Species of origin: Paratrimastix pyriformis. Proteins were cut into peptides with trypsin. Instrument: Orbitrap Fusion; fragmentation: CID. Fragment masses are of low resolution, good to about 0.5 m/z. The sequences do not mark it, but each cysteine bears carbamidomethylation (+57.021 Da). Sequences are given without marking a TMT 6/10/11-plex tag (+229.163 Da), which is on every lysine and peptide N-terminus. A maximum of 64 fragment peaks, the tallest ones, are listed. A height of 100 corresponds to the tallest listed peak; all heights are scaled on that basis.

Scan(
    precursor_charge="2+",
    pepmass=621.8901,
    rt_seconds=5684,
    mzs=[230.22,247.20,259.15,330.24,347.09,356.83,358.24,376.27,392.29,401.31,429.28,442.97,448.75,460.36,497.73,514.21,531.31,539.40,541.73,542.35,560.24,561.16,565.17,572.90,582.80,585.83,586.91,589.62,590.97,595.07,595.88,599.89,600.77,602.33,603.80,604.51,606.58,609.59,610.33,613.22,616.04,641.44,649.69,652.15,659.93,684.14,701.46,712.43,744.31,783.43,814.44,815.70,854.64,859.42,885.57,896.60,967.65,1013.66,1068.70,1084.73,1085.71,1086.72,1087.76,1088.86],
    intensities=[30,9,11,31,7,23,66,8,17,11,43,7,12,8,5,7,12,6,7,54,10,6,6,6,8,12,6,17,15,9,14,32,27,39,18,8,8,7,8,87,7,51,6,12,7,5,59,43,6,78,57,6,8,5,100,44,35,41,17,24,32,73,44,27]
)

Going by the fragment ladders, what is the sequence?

Precursor: m/z 621.8901; charge: 2+; neutral mass: 1241.766 Da.

Reading the y ions from the C-terminus, with water plus a proton (19.018) as the start:
y? 347.09: +328.07 = a gap, not read here
y? 460.36: +113.27 = L/I
y? 531.31: +70.95 = A
y? 602.33: +71.02 = A
y? 701.46: +99.13 = V
y? 814.44: +112.98 = L/I
y? 885.57: +71.13 = A
Subtracting the last y ion from MH+: 357.20 = Q with the terminal +229.16

b-ion series, N-terminus onward, starting at 1.007 (a proton):
b1 358.24: +357.23 = Q with the terminal +229.16
b2 429.28: +71.04 = A
b3 542.35: +113.07 = L/I
b4 641.44: +99.09 = V
b5 712.43: +70.99 = A
b6 783.43: +71.00 = A
b7 896.60: +113.17 = L/I
b8 967.65: +71.05 = A
b9 1068.70: +101.05 = T
Spacing between the final b ion and MH+ minus water: 156.06 = R

The peptide that matches is QALVAALATR, with a calculated mass of 1241.766 Da. Telling L from I takes more than these masses.

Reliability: confident, 99%
Peak annotations:
y3+: 347.09
y4+: 460.36
y5+: 531.31
y6+: 602.33
y7+: 701.46
y8+: 814.44
y9+: 885.57
b1+: 358.24
b2+: 429.28
b3+: 542.35
b4+: 641.44
b5+: 712.43
b6+: 783.43
b7+: 896.60
b8+: 967.65
b9+: 1068.70
y2-NH3+: 259.15
a1+: 330.24
a2+: 401.31
precursor-H2O++: 613.22